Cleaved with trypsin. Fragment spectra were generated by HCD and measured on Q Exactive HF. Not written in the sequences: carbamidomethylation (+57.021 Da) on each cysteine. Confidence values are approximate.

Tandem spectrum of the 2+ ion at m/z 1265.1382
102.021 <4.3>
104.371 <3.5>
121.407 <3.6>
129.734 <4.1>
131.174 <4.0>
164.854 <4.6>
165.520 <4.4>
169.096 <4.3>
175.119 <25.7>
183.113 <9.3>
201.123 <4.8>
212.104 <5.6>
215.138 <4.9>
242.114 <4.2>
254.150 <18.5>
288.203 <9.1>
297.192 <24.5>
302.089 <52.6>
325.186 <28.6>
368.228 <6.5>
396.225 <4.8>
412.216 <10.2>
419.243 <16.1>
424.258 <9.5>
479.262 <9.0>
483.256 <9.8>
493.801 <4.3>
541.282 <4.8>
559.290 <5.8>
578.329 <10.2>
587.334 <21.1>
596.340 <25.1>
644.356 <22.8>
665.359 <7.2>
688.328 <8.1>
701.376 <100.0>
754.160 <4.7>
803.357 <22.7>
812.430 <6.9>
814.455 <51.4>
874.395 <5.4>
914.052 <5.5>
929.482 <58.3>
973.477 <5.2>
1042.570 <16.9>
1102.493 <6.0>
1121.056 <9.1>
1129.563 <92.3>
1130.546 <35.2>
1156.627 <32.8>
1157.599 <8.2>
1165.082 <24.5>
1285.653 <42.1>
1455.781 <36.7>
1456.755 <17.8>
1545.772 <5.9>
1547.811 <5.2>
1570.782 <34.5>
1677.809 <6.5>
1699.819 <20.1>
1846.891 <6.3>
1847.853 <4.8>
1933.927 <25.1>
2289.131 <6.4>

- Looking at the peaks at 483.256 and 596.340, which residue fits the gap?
  The residue matching the gap of 113.084 is leucine or isoleucine (L/I), residue mass 113.084.

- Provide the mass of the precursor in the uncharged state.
  2528.262 Da, found by subtracting 1.00728 from the m/z and multiplying the difference by 2.

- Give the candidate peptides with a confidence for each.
  #1 VTAPGGISFEDGIENIDIGGPAMIR - 0.99

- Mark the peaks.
  y1: 175.119
y2: 288.203
y3: 419.243
y5: 587.334
y6: 644.356
y7: 701.376
y8: 814.455
y9: 929.482
y10: 1042.570
y11: 1156.627
y12: 1285.653
y14: 1455.781
y15: 1570.782
y16: 1699.819
y17: 1846.891
y18: 1933.927
y22(2+): 1129.563
y23(2+): 1165.082
b2: 201.123
b6: 483.256
b7: 596.340
y22-17(2+): 1121.056
b2-18: 183.113
b3-18: 254.150
b7-18: 578.329
b8-18: 665.359
b9-18: 812.430
AP internal: 169.096
PGG internal: 212.104
PGGI internal: 325.186
PGGIS internal: 412.216
PGGISF internal: 559.290

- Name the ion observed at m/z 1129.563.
  The annotation at m/z 1129.563 is y22(2+), which stands for the last 22 residues (PGGISFEDGIENIDIGGPAMIR), charge 2+.

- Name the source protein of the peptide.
  (thale cress) hypothetical protein (AT9943_LOCUS8524, A0A7G2EHA6), residues 178 to 202; the same sequence is also encoded elsewhere (other genes: 3).